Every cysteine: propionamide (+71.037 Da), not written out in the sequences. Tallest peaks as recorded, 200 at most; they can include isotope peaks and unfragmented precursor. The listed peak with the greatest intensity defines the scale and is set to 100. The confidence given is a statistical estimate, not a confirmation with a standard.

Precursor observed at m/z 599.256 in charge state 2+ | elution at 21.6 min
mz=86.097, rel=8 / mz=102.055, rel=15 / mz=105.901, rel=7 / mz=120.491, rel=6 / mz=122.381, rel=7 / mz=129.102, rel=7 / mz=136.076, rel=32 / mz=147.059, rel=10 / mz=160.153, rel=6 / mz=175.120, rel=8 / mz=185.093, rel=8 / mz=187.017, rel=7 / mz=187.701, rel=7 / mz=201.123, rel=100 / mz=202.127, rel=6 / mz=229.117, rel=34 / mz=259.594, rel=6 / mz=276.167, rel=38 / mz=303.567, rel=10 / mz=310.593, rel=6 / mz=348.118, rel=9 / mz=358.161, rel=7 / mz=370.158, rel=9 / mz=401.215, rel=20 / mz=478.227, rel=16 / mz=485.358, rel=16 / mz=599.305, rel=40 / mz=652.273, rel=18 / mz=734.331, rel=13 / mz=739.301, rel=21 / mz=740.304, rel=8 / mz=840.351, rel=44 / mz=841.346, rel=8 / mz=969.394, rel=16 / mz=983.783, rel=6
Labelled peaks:
ion	m/z
y1 +R	175.120
y2 +T	276.167
y4 +SD	478.227
y5 +C	652.273
y6 +S	739.301
y6(2+)	370.158
y7 +T	840.351
y8 +E	969.394
b2 +DL	229.117
b3 +E	358.161
a2	201.123
immonium L/I	86.097
immonium E	102.055
a2 13C	202.127
y6 13C	740.304
y7 13C	841.346
Sequence: DLETSCSDTR
Probability correct: 99%
Mods: only the fixed ones | Formula: C45H76N14O22S | Intensity explained: 61% | Backbone bonds with an ion: 7 of 9 | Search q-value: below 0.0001 | Protein match: Dynactin subunit 1 (DCTN1, A0A3Q1LJA4) | Protein positions: 824-833 | Organism: Bos taurus | Observed mass: 1196.497 Da

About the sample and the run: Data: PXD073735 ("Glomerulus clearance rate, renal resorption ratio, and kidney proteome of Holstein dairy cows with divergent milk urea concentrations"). The sample material stems from Bos taurus. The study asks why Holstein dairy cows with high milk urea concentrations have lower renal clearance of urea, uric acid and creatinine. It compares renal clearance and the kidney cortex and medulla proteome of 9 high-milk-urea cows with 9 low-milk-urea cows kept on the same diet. The sample: strain: German Holstein; material: kidney cortex and medulla; medium: total mixed ration, 15% crude protein. Proteins were digested with trypsin. Note that the instrument was Q Exactive HF.